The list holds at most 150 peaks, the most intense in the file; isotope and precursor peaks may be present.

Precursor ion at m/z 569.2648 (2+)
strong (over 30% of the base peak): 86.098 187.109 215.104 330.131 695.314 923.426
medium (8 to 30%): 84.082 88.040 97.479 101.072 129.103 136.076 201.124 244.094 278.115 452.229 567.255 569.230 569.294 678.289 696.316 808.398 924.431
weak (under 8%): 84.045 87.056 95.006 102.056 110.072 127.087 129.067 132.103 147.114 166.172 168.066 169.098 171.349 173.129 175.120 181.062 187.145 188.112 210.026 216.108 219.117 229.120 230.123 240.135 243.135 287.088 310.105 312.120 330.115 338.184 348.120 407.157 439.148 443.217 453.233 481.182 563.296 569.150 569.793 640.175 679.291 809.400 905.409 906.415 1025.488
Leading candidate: DVDLQDNYR (0.99)
Modifications: none
Precursor mass error: +4.6 ppm
Intensity explained: 76%
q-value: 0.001
Observed mass: 1136.515 Da
Termini: one end was not made by the enzyme
Annotation: imm Q-NH3 (84.045) | imm L/I (86.098) | imm N (87.056) | a1 (88.040) | imm Q (101.072) | imm Y (136.076) | y1 (175.120) | a2 (187.109) | a2 isotope (188.112) | int. DL-CO (201.124) | b2 (215.104) | b2 isotope (216.108) | int. DL (229.120) | int. DL isotope (230.123) | int. QD (244.094) | int. NY (278.115) | b3-H2O (312.120) | b3 (330.131) | y2 (338.184) | b4 (443.217) | y3 (452.229) | y3 isotope (453.233) | y4 (567.255) | y5-NH3 (678.289) | y5-NH3 isotope (679.291) | y5 (695.314) | y5 isotope (696.316) | y6 (808.398) | y6 isotope (809.400) | y7-H2O (905.409) | y7-H2O isotope (906.415) | y7 (923.426) | y7 isotope (924.431)

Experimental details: Experimental condition: organism: Montipora capitata; material: skeletal matrix; treatment: non-bleached. The protease used was trypsin. Acquisition details: instrument Q Exactive, fragmentation HCD.